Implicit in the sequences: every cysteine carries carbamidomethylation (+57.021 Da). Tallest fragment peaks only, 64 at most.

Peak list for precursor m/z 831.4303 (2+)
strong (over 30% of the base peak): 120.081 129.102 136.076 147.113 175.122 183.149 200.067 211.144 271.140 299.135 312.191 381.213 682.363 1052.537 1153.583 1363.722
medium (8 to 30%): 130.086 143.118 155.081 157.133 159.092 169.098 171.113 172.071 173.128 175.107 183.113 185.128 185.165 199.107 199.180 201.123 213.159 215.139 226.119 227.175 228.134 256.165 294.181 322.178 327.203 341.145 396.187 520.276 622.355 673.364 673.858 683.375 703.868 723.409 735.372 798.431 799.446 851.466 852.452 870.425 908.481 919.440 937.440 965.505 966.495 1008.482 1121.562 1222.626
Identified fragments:
  147.113 y1+ +K
  294.181 y2+ +F
  381.213 y3+ +S
  622.355 y6+ +GAI
  723.409 y7+ +T
  851.466 y9+ +GA
  965.505 y10+ +N
  1052.537 y11+ +S
  1153.583 y12+ +T
  1363.722 y14+ +PL
  682.363 y14++
  200.067 b2+ +[Formyl]-GN
  299.135 b3+ +V
  396.187 b4+ +P
  129.102 y1-H2O+
  130.086 y1-NH3+
  673.364 y14-H2O++
  172.071 a2+
  271.140 a3+
  157.133 internal AI-CO
  173.128 internal IS-CO
  183.113 internal IS-H2O
  183.149 internal PL-CO
  185.128 internal AI
  201.123 internal IS
  211.144 internal PL
  215.139 internal LT
  312.191 internal PLT
  120.081 imm F
Best candidate: [Formyl]-GNVPLTSNGATGAISFK [highly likely]
PTMs: formylation on the N-terminus | Chemical formula: C72H116N20O25 | Mass error: +2.4 ppm | Intensity explained: 64% | Protein: Adhesin domain-containing protein (Esi_0024_0144, D8LJ91) | Protein positions: 271-287 | Order not fixed by the main ion series: G1-N2, G9-A10, G12-I14

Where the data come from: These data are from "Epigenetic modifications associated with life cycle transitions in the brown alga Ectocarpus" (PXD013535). In terms of species, the sample is from Ectocarpus siliculosus. Recorded for this sample: strain: Ec32; material: histones from isolated nuclei; extract: acid-extracted histones, SDS-PAGE gel band, protease digest. Protease used: trypsin. Mass spectrometer Q Exactive HF-X, fragmentation HCD.